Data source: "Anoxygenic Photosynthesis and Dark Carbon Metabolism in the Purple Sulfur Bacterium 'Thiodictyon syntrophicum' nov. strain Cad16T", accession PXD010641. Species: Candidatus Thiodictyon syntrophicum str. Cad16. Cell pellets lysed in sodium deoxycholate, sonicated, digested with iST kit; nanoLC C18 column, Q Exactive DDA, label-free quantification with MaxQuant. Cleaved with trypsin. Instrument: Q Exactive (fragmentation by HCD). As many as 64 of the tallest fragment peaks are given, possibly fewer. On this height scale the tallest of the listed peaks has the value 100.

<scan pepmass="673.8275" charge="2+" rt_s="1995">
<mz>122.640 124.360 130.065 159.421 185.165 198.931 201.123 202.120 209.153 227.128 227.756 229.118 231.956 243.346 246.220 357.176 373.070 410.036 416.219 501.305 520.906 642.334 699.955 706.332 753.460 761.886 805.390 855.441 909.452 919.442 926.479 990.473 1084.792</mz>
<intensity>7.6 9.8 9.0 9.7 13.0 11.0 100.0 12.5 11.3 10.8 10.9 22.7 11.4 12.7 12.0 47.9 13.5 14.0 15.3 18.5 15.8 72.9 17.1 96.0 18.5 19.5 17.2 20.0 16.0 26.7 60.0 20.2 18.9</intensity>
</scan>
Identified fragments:
706.332: y6
805.390: y7 +V
919.442: y8 +N
990.473: y9 +A
229.118: b2 +DL
357.176: b3 +Q
642.334: y6-CH4SO
855.441: y8-CH4SO
926.479: y9-CH4SO
201.123: a2
Suggested sequence: DLQANVGNM[Oxidation]VNR
ID confidence: probable
Formula: C53H91N19O20S; Calculated monoisotopic mass: 1345.6408 Da; Mass error: -0.3 ppm; Share of listed intensity explained: 61%; Bonds covered: 5 of 11; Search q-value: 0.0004; Neutral mass: 1345.640 Da; Stretches of unproven order: D1-L2, G7-R12